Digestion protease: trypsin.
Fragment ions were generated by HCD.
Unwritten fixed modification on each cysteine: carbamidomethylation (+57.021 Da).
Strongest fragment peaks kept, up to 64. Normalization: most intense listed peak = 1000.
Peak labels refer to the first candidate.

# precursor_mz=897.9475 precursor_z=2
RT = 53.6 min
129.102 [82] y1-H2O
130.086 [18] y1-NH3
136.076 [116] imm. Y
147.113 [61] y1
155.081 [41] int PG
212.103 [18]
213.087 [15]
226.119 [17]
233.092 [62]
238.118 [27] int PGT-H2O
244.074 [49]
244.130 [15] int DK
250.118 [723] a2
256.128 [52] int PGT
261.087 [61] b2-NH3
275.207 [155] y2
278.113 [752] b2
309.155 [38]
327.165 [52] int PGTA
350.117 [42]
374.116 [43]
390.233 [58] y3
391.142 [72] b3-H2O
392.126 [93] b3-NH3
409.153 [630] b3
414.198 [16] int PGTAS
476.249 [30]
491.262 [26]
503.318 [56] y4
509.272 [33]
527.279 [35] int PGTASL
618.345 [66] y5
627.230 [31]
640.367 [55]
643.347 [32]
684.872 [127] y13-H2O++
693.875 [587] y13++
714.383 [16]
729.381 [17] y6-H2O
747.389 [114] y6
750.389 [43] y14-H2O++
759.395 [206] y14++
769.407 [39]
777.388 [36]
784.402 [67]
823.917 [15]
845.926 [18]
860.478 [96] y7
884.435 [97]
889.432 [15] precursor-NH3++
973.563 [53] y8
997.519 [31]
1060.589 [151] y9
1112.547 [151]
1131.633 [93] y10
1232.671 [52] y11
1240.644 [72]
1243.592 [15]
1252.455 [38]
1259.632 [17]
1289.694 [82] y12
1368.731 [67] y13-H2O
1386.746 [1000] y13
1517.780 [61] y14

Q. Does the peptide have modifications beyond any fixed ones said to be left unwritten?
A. No, none to report.

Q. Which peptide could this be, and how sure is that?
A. NYMPGTASLIEDIDKK, probability 0.99